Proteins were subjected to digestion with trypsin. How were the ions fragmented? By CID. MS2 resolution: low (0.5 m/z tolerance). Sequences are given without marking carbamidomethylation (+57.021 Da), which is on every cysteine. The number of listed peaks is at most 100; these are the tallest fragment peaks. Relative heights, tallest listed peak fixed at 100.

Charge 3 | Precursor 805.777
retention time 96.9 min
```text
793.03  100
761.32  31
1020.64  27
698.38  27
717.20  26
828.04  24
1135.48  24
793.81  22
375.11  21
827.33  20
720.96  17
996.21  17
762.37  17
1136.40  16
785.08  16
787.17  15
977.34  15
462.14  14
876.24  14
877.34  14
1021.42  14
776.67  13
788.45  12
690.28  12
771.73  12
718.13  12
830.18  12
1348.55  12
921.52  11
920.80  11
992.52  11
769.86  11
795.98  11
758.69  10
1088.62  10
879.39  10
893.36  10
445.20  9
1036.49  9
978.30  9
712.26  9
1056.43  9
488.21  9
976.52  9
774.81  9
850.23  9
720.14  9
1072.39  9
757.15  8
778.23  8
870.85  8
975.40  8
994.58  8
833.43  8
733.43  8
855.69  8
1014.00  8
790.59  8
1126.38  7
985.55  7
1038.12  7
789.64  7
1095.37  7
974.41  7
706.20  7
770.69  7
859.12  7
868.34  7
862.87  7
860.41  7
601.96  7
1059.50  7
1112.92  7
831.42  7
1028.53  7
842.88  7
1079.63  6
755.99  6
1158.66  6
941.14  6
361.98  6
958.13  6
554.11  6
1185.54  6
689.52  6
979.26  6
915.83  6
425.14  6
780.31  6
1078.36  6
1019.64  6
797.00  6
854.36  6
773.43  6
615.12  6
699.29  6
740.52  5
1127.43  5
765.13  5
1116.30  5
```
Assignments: 375.11: y3 | 462.14: y4 | 690.28: y6 | 720.96: b13++ | 761.32: y7 | 762.37: y7 M+1 | 827.33: b15++ | 860.41: y8 | 862.87: b16++ | 974.41: y9 | 994.58: y18++ | 1020.64: b19++
Top candidate: IISLSQLLQEDSLNVADLSSLR via the M+1 peak (confidence 90%)
PTMs: none; Formula: C104H180N28O37; Calculated monoisotopic mass: 2413.3064 Da; Intensity explained: 17%; Bonds covered: 7 of 21